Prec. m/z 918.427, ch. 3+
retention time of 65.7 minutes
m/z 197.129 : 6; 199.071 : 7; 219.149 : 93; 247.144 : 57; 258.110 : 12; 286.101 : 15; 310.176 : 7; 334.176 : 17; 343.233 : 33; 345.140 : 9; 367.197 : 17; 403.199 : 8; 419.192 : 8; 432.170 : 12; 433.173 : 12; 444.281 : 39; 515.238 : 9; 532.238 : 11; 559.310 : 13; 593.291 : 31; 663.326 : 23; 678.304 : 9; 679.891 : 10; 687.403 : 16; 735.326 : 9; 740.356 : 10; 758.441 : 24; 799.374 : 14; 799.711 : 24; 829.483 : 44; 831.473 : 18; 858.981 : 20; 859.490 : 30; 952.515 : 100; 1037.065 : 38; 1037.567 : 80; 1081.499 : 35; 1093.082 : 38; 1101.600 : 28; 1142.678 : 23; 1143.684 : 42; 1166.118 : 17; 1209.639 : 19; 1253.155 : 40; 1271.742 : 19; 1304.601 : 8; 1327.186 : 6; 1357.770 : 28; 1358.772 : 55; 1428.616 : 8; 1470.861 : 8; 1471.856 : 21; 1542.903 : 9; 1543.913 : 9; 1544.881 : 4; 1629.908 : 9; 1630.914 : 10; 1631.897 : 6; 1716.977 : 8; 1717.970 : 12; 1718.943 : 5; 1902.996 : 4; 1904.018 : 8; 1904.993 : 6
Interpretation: EIDERNRPLSDEELDAMFPEGYK
Match probability: 0.60
Precursor neutral mass: 2752.259 Da
Explained peaks:
  310.176 y2
  367.197 y3
  593.291 y5
  663.326 b11²⁺
  740.356 y6
  799.374 y20³⁺
  799.711 y20³⁺ isotope
  1428.616 y12
Apparently also in the isolation window: VFSSEQGLGESSALSQSIIAAKDTPVK/3 at m/z 917.15, with b2 247.144, b3 334.176, y3 343.233, y4 444.281, y5 559.310, b6 678.304, y6 687.403, b7 735.326, y7 758.441, y11 1142.678, y13 1357.770

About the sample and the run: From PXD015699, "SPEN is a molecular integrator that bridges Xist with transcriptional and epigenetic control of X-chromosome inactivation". The sample was obtained from Mus musculus. The sample: material: nuclear extract; extract: GFP-trap immunoprecipitate. The peptides come from proteins digested with trypsin. Instrument used: Q Exactive HF-X. Fragmentation used: HCD.